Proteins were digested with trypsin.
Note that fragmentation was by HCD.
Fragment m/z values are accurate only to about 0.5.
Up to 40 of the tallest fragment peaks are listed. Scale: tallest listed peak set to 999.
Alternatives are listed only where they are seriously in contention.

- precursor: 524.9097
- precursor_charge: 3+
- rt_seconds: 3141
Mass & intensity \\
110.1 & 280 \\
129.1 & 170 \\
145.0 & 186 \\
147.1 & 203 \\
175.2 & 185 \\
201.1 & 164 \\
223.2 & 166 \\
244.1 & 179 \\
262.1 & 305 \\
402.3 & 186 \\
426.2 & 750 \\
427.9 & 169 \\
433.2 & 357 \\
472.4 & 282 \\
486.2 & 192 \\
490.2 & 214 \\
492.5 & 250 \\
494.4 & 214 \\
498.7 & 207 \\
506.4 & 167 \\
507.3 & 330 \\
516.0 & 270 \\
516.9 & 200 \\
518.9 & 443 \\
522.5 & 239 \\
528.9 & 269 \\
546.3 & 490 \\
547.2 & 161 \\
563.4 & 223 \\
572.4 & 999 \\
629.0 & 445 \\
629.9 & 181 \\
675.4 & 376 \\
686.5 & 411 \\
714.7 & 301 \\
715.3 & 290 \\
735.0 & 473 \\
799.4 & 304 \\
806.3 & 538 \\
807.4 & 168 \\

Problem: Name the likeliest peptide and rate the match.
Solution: {"GSGDISSDSIDHSPAK": "very high"}

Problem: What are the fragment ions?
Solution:
y1 +K	147.1
y4 +SPA	402.3
y8²⁺	427.9
y10²⁺ +SD	528.9
y11²⁺ +S	572.4
y12²⁺ +I	629.0
y13²⁺ +D	686.5
y14²⁺ +G	714.7
b2 +GS	145.0
b9	806.3
y1-H2O	129.1
y2-NH3	201.1
y11-H2O²⁺	563.4
precursor-H2O³⁺	518.9
Imm-H	110.1
b9 M+1	807.4

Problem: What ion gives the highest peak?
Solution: mz=572.4; ion=y11²⁺; description=the last 11 residues (SSDSIDHSPAK), charge 2+